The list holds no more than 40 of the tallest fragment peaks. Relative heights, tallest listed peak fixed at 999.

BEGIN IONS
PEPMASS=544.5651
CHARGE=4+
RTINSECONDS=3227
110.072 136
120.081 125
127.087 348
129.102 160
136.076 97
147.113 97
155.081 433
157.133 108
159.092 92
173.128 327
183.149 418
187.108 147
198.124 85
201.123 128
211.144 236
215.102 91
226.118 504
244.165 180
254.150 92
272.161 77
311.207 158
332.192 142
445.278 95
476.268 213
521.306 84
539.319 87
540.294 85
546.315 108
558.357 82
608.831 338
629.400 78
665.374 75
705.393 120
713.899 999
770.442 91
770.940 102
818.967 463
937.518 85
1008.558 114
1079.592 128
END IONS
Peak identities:
- 110.072: imm(H)
- 127.087: a2
- 129.102: y1-H2O
- 147.113: y1
- 155.081: b2
- 183.149: int. LP-CO
- 198.124: a3
- 201.123: y2-NH3
- 211.144: int. LP
- 226.118: b3
- 254.150: int. ALS-H2O
- 272.161: int. ALS
- 332.192: y3
- 445.278: y4
- 476.268: y13^3
- 521.306: b6-H2O
- 539.319: b6
- 546.315: y15^3
- 558.357: y5
- 608.831: y11^2
- 665.374: y12^2
- 713.899: y13^2
- 770.442: y14^2
- 770.940: y14^2 13C
- 818.967: y15^2
- 937.518: y8
- 1008.558: y9
- 1079.592: y10
Peptide call: GPALSLPLPLHAAHNQLLNAK (confidence 99%)
Modified residues: none | Mass error: -0.5 ppm | Intensity explained: 79% | Backbone bonds with an ion: 14 of 20 | Species: Homo sapiens | Precursor neutral mass: 2174.231 Da

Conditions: organism=Homo sapiens. Ion dissociation was performed by HCD.